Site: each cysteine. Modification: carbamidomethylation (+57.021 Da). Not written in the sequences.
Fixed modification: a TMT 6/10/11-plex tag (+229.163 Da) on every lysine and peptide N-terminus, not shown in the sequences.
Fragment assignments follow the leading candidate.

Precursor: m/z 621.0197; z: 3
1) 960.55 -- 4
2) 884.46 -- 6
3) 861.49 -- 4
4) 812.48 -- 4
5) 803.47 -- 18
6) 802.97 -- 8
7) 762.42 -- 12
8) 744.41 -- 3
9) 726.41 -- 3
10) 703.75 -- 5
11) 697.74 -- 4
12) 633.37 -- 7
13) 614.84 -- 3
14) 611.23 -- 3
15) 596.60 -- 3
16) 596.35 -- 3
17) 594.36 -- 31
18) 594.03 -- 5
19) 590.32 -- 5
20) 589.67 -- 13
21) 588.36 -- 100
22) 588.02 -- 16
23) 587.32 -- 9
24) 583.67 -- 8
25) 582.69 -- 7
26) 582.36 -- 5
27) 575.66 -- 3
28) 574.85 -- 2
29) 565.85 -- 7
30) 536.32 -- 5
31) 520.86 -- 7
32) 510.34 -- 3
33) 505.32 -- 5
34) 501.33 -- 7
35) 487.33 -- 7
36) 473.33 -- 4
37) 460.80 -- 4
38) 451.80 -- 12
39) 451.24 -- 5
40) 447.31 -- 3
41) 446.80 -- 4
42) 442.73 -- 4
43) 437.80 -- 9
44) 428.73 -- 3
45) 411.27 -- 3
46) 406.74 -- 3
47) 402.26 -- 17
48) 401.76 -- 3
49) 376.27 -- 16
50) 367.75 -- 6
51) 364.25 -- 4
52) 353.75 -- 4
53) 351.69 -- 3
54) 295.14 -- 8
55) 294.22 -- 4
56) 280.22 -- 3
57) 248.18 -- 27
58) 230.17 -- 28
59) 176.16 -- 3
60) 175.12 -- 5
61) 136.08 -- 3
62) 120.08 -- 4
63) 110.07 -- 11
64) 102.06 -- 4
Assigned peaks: y1 (376.27) | y2 (505.32) | y3 (633.37) | y4 (762.42) | y5 (861.49) | y6 (960.55) | b1^2+ (294.22) | b2^2+ (367.75) | b6^2+ (614.84) | y4-18 (744.41) | b3-98^2+ (402.26) | b4-98^2+ (451.80) | b5-98^2+ (501.33) | b6-98^2+ (565.85) | precursor-98^3+ (588.36) | imm E (102.06) | imm F (120.08) | tag ion (230.17)
Call: KFS(ph)VVEQEK, near certain, 99%
Mods: phosphorylation on S3 | Chemical formula: C73[13C]12H141N15[15N]3O25P | Mass error: +0.3 ppm | Matched intensity: 45% | Protein: Beta-enolase isoform X1 (eno3, A0AC58IJ50) | Position in protein: 81-89 | Species: Danio rerio | Observed mass: 1860.037 Da

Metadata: Origin (species): Danio rerio. Experimental condition: material: liver; extract: IMAC phosphopeptide enrichment; tmt mix: wild type and elovl6 knockout livers. Proteins were cut into peptides with trypsin. For these measurements the instrument was Q Exactive Plus and fragmentation was done by HCD.